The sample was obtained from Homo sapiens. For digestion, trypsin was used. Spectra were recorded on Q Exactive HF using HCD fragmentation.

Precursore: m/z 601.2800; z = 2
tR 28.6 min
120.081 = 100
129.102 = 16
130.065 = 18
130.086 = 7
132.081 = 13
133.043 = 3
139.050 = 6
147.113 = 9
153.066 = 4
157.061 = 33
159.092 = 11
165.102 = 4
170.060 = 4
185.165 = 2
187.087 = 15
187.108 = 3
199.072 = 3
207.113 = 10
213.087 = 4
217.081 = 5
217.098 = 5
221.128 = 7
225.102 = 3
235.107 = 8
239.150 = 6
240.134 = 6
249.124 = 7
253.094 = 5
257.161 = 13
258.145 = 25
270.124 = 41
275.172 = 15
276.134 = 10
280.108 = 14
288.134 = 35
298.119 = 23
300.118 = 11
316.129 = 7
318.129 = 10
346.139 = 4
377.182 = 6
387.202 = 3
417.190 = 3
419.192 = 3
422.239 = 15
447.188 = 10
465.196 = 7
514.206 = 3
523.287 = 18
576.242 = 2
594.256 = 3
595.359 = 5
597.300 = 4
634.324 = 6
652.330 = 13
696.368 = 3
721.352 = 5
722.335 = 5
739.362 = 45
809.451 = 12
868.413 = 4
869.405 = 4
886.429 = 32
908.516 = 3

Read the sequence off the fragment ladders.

The precursor, m/z 601.2800 with charge state 2+, has neutral mass 1200.545 Da.

Start at 19.018 (water plus a proton) and follow the y series from the C-terminus:
y1 147.113: +128.095 = K
y2 275.172: +128.059 = Q
y3 422.239: +147.067 = F
y4 523.287: +101.048 = T
y5 652.330: +129.043 = E
y6 739.362: +87.032 = S
y7 886.429: +147.067 = F
The last y ion falls 315.12 short of MH+, which corresponds to a gap that may be E + W (this step gives no order)

From these steps alone: [315.12]FSETFQK.

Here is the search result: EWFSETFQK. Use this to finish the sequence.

- EW: calculated 315.122, observed 315.12
The peptide's calculated mass is 1200.545 Da.

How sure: 99%
Annotated peaks: immonium F = 120.08 | y1-18 = 129.10 | y1-17 = 130.09 | y1 = 147.11 | immonium W = 159.09 | internal SE-18 = 199.07 | internal FS-28 = 207.11 | internal SE = 217.08 | internal FS-18 = 217.10 | internal TF-28 = 221.13 | internal FS = 235.11 | internal TF = 249.12 | y2-18 = 257.16 | y2-17 = 258.15 | y2 = 275.17 | internal FQ = 276.13 | a2 = 288.13 | b2-18 = 298.12 | internal SET-18 = 300.12 | b2 = 316.13 | internal SET = 318.13 | internal TFQ = 377.18 | y3 = 422.24 | internal FSET = 465.20 | y4 = 523.29 | y5-18 = 634.32 | y5 = 652.33 | y6-18 = 721.35 | y6-17 = 722.34 | y6 = 739.36 | y7-18 = 868.41 | y7-17 = 869.41 | y7 = 886.43